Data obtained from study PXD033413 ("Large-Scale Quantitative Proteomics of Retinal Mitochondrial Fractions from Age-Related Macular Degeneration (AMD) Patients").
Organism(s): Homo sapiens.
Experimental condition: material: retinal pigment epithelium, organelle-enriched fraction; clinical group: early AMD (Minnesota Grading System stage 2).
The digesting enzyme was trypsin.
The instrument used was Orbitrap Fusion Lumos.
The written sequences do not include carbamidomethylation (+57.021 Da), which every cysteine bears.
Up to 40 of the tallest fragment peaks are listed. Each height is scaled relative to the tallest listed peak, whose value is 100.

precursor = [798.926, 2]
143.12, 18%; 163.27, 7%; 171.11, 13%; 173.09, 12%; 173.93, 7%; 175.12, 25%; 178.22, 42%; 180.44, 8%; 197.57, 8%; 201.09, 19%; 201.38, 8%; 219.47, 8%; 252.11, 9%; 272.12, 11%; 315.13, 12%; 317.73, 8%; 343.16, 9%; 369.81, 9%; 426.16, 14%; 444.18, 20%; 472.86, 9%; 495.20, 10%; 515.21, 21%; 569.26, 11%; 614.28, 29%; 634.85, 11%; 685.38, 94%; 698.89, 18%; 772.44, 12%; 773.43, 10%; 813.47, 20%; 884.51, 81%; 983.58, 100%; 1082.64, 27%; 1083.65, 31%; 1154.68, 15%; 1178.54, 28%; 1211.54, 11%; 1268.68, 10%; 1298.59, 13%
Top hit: AEAGDAVVAKPGVWAR
P(correct): 99%
Formula: C71H113N21O21
Theoretical neutral mass: 1595.8420 Da
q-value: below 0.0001
Protein match: Mitochondrial import inner membrane translocase subunit Tim29 (TIMM29, Q9BSF4)
Neutral mass: 1595.837 Da
Residues whose order the peaks leave open: A1-E2, G4-D5, P11-A15
Peak labels:
983.58 → y9
685.38 → y6
884.51 → y8
1083.65 → y10 M+1
614.28 → b7
1082.64 → y10
175.12 → y1
515.21 → b6
813.47 → y7
444.18 → b5
201.09 → b2
698.89 → y14^2
143.12 → int AV-CO
426.16 → b5-H2O
171.11 → int AV
173.09 → a2
315.13 → int AGDA
272.12 → b3
343.16 → int GDAV